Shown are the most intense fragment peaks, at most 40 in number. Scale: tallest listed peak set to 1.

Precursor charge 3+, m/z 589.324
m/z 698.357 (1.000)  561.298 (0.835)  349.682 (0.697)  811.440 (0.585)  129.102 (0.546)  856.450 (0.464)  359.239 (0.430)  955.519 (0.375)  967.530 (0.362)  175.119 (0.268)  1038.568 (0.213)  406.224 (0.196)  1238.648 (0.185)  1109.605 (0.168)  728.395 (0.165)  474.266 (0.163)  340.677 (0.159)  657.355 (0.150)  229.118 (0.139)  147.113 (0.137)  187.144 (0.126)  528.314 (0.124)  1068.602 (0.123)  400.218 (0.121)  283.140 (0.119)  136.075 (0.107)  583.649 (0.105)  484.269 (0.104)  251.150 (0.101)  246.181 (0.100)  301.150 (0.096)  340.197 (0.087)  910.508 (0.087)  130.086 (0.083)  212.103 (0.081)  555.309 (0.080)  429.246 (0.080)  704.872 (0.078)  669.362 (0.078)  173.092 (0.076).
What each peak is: {"y1 +R": 175.119, "y3 +IA": 359.239, "y4 +D": 474.266, "y5 +S": 561.298, "y6 +H": 698.357, "y6++": 349.682, "y7 +I": 811.440, "y7++": 406.224, "y8 +V": 910.508, "y9 +G": 967.530, "y9++": 484.269, "y10 +A": 1038.568, "y11 +A": 1109.605, "y11++": 555.309, "y12 +E": 1238.648, "y13++ +V": 669.362, "b5": 429.246, "b6 +V": 528.314, "b7 +E": 657.355, "b8 +A": 728.395, "b9++ +A": 400.218, "b10 +G": 856.450, "b11 +V": 955.519, "b12 +I": 1068.602, "y6-H2O++": 340.677, "b4-H2O": 340.197, "p-NH3+++": 583.649, "internal AT": 173.092, "internal VE": 229.118, "internal IH": 251.150, "internal GATA": 301.150}
Possible identities:
1. KGATAVEAAGVIHSDIAR (firm, 99%)
PTMs: none | Calculated monoisotopic mass: 1764.9482 Da | Bonds covered: 12 of 17 | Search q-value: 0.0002 | Protein: GTP-dependent nucleic acid-binding protein EngD (COPRO5265_1291, B5Y9Z6) | Location: 278-295 | Stretches of unproven order: K1-A5, I16-A17

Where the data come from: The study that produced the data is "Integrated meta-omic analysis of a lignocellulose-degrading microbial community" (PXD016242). Sample conditions: organism: SEM1b microbial consortium (Ruminiclostridium thermocellum, Coprothermobacter proteolyticus, Methanothermobacter thermautotrophicus and others); material: cells from culture; medium: spruce cellulose medium; time: 13 h. Protein digestion was performed with trypsin. Peptides were fragmented with HCD and the spectra were recorded on Q Exactive.